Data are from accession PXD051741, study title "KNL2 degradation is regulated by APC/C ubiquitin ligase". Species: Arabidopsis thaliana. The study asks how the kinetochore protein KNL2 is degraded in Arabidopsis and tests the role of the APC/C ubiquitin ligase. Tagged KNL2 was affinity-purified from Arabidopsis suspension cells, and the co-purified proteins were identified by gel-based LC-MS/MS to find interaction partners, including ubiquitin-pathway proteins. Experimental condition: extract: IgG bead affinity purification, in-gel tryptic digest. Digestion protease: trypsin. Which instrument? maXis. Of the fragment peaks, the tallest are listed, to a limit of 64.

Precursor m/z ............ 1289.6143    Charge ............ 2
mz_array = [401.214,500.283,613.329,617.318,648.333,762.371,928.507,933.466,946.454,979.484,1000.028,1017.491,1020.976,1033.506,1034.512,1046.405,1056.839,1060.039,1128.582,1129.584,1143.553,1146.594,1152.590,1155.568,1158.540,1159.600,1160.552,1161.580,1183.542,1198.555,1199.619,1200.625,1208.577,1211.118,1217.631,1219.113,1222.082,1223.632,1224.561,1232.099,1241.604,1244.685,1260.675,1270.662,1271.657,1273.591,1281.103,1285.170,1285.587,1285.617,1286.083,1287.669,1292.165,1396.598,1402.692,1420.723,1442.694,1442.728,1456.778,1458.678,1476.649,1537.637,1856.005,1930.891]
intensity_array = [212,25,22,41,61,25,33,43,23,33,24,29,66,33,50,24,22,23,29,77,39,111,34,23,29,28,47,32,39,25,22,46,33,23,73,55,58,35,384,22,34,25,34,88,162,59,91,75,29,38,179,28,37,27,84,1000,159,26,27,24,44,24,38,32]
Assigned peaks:
401.214 → y3 +PER
500.283 → y4 +V
946.454 → y9
1017.491 → y10 +A
1930.891 → y19
1183.542 → y23++
648.333 → b6
979.484 → b9 +PFS
1158.540 → y12-NH3
1281.103 → prec-NH3++
Candidates, best first:
* VLSYANPFSYFGGGTANASSSVPER (confidence 90%)
PTMs: none; Formula: C115H168N30O38; Theoretical neutral mass: 2577.2136 Da; Error: +0.2 ppm; Explained intensity: 13%; Backbone bonds with an ion: 7 of 24; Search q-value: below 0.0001